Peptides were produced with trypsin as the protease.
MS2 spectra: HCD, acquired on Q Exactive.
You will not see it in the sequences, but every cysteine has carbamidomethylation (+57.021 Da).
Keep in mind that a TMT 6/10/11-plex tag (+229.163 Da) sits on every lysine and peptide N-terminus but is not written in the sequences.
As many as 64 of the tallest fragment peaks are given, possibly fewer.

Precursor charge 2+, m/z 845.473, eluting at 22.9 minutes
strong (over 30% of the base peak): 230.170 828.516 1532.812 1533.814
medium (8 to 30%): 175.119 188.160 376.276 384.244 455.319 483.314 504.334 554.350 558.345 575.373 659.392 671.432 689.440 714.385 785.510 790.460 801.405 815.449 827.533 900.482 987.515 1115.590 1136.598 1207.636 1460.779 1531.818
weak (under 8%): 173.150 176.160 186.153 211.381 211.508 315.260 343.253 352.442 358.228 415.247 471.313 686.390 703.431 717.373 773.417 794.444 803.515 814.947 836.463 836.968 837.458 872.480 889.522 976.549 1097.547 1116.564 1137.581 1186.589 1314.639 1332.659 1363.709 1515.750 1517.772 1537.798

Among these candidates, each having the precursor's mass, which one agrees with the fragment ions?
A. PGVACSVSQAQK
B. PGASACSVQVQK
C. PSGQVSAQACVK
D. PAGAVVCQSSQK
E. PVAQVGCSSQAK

Candidate A. The b and y ions that match come to 19 for A, 5 for B, 2 for C, 4 for D and 4 for E.

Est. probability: 99%
Peak assignments: 230.170 cleaved tag, 376.276 y1, 384.244 b2, 455.319 a3, 483.314 b3, 504.334 y2, 554.350 b4, 558.345 y3-NH3, 575.373 y3, 686.390 y4-NH3, 703.431 y4, 714.385 b5, 773.417 a6, 790.460 y5, 801.405 b6, 836.463 p-H2O²⁺, 836.968 p-NH3²⁺, 872.480 a7, 889.522 y6, 900.482 b7, 976.549 y7, 987.515 b8, 1097.547 b9-H2O, 1115.590 b9, 1136.598 y8, 1186.589 b10, 1207.636 y9, 1363.709 y11